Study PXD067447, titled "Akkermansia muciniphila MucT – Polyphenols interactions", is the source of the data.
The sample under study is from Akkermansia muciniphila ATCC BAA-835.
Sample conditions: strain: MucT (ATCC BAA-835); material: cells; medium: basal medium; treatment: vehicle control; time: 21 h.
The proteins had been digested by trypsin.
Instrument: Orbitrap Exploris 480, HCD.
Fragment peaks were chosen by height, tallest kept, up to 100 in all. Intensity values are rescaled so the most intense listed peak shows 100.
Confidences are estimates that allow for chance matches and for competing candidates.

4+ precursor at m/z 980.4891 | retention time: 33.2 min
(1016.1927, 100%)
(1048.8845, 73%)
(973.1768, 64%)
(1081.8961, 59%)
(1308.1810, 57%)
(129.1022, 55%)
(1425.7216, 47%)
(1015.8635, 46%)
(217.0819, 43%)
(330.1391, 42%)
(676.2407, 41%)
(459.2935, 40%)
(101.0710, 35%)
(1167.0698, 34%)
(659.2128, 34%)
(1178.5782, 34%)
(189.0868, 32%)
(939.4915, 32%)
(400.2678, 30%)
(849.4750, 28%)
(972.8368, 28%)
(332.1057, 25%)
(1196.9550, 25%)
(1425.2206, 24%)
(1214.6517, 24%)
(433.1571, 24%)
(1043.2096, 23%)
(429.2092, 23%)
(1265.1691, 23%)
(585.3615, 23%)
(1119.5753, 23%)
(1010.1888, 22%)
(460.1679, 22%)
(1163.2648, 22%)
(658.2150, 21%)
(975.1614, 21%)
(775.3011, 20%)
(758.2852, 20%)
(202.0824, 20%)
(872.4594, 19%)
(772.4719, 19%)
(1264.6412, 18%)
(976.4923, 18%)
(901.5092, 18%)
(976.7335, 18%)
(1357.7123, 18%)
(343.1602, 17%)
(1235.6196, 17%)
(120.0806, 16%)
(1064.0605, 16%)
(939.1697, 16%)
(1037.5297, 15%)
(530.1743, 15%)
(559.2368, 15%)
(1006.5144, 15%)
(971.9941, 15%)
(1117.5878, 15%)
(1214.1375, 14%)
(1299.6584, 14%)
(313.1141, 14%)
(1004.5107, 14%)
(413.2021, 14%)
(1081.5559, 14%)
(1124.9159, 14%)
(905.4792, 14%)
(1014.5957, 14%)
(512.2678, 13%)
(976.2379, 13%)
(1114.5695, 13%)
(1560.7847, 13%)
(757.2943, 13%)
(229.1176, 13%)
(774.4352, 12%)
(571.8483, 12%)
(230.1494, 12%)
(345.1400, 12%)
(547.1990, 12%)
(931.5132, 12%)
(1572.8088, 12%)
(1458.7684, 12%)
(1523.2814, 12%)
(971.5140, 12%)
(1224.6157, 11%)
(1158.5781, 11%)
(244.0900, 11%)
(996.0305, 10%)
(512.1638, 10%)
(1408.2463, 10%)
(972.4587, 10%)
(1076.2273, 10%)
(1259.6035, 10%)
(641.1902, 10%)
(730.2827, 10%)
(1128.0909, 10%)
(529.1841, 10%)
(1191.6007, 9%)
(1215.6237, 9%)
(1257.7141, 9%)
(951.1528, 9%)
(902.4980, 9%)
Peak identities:
imm Q 101.0710
y1-H2O 129.1022
a2 189.0868
b2 217.0819
int. EV 229.1176
b3 332.1057
int. NEV 343.1602
int. TNE 345.1400
b4 433.1571
int. EDTN 460.1679
b5-H2O 529.1841
b5-NH3 530.1743
b5 547.1990
y10²⁺ 571.8483
b6-NH3 659.2128
b6 676.2407
b7-H2O 757.2943
b7-NH3 758.2852
y7 772.4719
b7 775.3011
y16²⁺ 849.4750
y24³⁺ 872.4594
y8 901.5092
y25³⁺ 905.4792
y26³⁺ 939.1697
y27³⁺ 972.8368
y27³⁺ 13C 973.1768
precursor-NH3⁴⁺ 976.2379
precursor-NH3⁴⁺ 13C 976.4923
y9 1014.5957
y28³⁺ 1015.8635
y28³⁺ 13C 1016.1927
y29³⁺ 1048.8845
y19²⁺ 1064.0605
y30³⁺ 1081.8961
y20-NH3²⁺ 1119.5753
y31³⁺ 1124.9159
y20²⁺ 1128.0909
y22²⁺ 1214.1375
y11 1257.7141
y23²⁺ 1264.6412
y24-NH3²⁺ 1299.6584
y24²⁺ 1308.1810
y25²⁺ 1357.7123
y26²⁺ 1408.2463
y27²⁺ 1458.7684
y28²⁺ 1523.2814
y29²⁺ 1572.8088
Putative peptide: SEDTNEVVETTVSTTAQHEYGAAQIDKLEGLEAVRK, 0.99
Mods: none
Bonds covered: 21 of 35
Protein's organism: Akkermansia muciniphila
Neutral mass: 3917.927 Da
Order not shown by the fragments: S1-E2, T15-A16, H18-Y20, G21-I25, G30-K36